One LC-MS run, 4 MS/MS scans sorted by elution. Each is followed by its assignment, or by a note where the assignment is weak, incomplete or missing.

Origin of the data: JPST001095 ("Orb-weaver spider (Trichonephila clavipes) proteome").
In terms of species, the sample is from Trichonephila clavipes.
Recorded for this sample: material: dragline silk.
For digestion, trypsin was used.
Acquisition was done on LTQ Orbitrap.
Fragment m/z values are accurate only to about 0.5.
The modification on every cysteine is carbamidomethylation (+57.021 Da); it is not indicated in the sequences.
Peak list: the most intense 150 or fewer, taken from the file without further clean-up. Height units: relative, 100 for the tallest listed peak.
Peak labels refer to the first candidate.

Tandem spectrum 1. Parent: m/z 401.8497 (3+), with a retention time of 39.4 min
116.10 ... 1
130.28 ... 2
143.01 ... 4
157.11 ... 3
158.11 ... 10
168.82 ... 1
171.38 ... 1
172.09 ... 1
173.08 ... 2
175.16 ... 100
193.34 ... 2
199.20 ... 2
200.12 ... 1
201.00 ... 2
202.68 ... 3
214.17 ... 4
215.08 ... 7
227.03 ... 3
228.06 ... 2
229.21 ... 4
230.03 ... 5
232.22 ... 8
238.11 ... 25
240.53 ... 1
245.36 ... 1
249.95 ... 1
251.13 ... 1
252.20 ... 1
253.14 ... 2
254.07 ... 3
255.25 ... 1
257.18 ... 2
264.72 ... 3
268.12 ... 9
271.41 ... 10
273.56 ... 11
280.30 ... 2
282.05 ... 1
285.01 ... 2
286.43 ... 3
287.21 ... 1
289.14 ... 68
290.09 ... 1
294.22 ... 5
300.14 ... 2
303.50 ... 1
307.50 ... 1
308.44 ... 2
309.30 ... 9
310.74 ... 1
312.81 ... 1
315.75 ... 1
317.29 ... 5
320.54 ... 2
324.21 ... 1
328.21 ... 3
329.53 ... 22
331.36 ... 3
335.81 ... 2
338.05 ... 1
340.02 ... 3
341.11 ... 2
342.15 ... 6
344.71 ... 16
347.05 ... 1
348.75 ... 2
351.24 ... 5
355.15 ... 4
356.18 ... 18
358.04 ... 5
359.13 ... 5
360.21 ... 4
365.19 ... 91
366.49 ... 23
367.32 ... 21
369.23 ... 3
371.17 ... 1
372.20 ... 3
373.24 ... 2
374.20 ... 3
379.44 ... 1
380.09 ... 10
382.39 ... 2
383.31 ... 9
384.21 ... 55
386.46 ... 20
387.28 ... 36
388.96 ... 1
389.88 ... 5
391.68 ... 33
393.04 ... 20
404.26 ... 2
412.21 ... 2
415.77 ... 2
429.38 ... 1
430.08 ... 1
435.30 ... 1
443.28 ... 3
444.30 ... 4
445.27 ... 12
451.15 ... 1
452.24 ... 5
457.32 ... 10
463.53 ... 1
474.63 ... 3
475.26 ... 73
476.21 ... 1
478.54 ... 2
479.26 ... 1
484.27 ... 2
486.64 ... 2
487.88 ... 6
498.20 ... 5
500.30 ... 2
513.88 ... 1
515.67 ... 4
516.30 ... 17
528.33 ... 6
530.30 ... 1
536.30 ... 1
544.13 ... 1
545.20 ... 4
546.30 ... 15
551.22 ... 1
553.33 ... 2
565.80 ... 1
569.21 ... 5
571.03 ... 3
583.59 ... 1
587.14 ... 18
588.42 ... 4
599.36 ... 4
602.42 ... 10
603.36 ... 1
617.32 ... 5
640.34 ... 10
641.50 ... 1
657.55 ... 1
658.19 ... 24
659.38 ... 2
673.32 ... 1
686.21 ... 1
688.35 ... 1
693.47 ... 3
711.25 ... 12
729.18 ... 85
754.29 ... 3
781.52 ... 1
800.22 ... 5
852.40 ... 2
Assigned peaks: 158.11 = y1-NH3 | 175.16 = y1 | 230.03 = b3 | 232.22 = y2 | 238.11 = y5(2+) | 289.14 = y3 | 309.30 = y7(2+) | 329.53 = b9(2+) | 344.71 = y8(2+) | 356.18 = b5-H2O or b10-H2O(2+) | 365.19 = b10(2+) | 374.20 = b5 | 380.09 = y9(2+) | 391.68 = b11-H2O(2+) | 404.26 = y4 | 445.27 = b6 | 457.32 = y5-H2O | 475.26 = y5 | 476.21 = y5+i | 516.30 = b7 | 546.30 = y6 | 587.14 = b8 | 617.32 = y7 | 640.34 = b9-H2O | 641.50 = b9-H2O+i | 658.19 = b9 | 659.38 = b9+i | 711.25 = b10-H2O | 729.18 = b10
Putative IDs:
1. GGDSGAAAAAADGGR (prob. 0.99)
Elemental formula: C45H74N18O21
Theoretical neutral mass: 1202.5276 Da

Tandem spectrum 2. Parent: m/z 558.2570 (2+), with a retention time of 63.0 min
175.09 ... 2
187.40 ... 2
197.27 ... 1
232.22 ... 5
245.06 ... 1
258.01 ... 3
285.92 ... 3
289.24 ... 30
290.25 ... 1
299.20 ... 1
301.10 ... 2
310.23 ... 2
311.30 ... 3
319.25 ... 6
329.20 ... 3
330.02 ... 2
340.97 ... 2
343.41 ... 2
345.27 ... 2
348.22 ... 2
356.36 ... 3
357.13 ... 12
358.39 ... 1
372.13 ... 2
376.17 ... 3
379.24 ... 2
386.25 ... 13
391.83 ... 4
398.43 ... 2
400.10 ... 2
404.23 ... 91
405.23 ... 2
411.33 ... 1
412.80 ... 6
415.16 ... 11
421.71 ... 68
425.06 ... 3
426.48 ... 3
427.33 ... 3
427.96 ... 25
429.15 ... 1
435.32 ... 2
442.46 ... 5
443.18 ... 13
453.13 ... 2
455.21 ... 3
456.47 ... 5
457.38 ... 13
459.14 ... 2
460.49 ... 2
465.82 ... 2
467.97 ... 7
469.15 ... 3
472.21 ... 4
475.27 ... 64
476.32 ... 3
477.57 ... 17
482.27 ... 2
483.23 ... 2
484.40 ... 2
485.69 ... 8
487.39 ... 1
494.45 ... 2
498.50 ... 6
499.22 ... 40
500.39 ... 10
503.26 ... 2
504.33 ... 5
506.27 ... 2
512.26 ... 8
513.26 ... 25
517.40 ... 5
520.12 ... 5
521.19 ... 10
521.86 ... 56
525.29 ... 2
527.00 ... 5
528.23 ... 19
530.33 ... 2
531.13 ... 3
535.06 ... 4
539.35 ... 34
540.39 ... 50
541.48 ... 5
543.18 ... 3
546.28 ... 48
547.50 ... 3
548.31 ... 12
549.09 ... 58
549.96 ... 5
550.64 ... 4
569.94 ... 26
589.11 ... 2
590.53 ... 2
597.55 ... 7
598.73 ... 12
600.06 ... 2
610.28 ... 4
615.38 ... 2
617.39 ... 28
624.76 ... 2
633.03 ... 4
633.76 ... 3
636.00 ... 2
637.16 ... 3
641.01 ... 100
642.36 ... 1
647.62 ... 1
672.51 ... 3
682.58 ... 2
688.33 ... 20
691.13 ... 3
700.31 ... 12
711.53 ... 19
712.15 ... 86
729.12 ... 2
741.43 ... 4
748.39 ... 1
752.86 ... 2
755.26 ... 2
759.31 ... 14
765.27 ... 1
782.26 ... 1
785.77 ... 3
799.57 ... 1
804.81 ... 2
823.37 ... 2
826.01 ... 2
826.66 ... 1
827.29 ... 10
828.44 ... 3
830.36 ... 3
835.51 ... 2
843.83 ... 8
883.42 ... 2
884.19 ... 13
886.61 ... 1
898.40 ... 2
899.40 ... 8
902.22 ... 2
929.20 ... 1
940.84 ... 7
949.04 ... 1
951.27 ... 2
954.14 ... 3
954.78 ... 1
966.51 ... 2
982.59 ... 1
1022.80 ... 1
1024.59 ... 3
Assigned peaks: nothing assigned
Putative IDs: not identified

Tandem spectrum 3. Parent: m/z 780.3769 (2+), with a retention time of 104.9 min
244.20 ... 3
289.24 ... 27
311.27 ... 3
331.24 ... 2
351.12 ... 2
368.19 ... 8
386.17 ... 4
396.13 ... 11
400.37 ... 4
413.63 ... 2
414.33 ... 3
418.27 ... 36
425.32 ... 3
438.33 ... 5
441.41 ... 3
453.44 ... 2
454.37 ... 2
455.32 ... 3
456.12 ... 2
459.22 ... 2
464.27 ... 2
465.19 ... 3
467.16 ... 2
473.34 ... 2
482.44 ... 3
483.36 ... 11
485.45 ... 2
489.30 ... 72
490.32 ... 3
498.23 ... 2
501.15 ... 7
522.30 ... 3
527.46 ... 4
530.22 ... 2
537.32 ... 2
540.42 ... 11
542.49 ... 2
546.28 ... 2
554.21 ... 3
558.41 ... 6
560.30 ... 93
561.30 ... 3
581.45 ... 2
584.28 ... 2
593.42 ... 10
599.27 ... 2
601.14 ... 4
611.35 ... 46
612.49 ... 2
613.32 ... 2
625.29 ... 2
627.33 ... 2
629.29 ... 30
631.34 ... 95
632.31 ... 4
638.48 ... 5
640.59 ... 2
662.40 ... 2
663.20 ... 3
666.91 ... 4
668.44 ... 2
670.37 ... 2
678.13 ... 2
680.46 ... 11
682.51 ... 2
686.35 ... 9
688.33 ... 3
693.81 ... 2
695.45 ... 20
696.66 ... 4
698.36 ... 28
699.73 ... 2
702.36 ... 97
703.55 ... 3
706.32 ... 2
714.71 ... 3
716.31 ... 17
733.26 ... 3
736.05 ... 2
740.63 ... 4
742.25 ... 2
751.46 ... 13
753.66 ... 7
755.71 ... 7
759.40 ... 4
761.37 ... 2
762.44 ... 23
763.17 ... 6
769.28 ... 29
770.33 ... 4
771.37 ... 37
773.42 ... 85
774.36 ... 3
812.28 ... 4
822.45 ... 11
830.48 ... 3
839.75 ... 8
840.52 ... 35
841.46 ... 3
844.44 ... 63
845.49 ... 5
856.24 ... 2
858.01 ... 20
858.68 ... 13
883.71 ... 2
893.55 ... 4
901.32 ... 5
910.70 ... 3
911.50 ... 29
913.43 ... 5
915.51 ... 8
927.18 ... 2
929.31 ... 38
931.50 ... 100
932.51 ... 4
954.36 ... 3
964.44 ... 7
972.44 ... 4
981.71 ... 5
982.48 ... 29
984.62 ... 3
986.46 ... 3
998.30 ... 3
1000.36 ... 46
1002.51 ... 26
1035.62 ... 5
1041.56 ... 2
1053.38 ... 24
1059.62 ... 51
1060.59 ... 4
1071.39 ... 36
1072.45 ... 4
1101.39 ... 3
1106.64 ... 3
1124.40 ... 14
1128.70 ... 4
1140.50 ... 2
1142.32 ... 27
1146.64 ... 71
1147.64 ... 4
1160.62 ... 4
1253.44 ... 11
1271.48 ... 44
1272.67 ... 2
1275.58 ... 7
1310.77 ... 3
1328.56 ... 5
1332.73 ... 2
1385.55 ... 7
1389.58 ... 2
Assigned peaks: 289.24 = y3 | 386.17 = a5 | 396.13 = b5-H2O | 418.27 = y4 | 473.34 = a6 | 483.36 = b6-H2O | 489.30 = y5 | 490.32 = y5+i | 501.15 = b6 | 558.41 = b7 | 560.30 = y6 | 561.30 = y6+i | 611.35 = b8-H2O | 612.49 = b8-H2O+i | 613.32 = y7-H2O | 629.29 = b8 | 631.34 = y7 | 632.31 = y7+i | 686.35 = y17-H2O(2+) | 688.33 = a9 | 695.45 = y17(2+) | 698.36 = b9-H2O | 702.36 = y8 | 703.55 = y8+i | 716.31 = b9 | 759.40 = a10 | 769.28 = b10-H2O | 770.33 = b10-H2O+i | 771.37 = p-H2O(2+) | 773.42 = y9 | 774.36 = y9+i | 844.44 = y10 | 845.49 = y10+i | 911.50 = b12-H2O | 913.43 = y11-H2O | 929.31 = b12 | 931.50 = y11 | 932.51 = y11+i | 972.44 = a13 | 982.48 = b13-H2O | 1000.36 = b13 | 1002.51 = y12 | 1041.56 = y13-H2O | 1059.62 = y13 | 1060.59 = y13+i | 1071.39 = b14 | 1072.45 = b14+i | 1146.64 = y14 | 1147.64 = y14+i | 1271.48 = b16 | 1272.67 = b16+i | 1275.58 = y15 | 1328.56 = b17 | 1332.73 = y16 | 1385.55 = b18
Putative IDs:
1. GLGGESGASAAAAAAEGGR (prob. 0.99)
Elemental formula: C61H102N22O26
Theoretical neutral mass: 1558.7336 Da

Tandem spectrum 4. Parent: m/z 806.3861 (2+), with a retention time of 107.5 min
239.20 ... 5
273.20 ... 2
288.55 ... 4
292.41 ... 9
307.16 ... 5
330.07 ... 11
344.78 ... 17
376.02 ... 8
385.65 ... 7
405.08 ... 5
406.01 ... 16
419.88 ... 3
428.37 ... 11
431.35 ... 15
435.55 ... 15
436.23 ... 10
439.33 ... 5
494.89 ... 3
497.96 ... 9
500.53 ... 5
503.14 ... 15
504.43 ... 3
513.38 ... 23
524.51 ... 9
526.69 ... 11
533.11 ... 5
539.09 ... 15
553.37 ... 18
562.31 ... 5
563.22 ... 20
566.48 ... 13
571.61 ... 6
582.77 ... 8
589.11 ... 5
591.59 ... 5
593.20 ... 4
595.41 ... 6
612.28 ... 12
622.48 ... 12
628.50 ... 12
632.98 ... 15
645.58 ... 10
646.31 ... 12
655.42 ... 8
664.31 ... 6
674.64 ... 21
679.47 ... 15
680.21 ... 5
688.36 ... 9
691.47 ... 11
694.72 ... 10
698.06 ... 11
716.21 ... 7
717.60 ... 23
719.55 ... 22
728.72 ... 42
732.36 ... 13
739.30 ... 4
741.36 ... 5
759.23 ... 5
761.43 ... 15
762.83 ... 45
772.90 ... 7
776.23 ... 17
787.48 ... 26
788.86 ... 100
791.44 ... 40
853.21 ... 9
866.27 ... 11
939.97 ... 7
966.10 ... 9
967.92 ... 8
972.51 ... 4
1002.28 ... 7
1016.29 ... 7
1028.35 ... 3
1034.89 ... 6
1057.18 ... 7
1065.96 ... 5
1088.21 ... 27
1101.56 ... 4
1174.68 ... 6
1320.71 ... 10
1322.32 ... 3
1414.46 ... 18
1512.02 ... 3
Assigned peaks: nothing assigned
Putative IDs: unidentified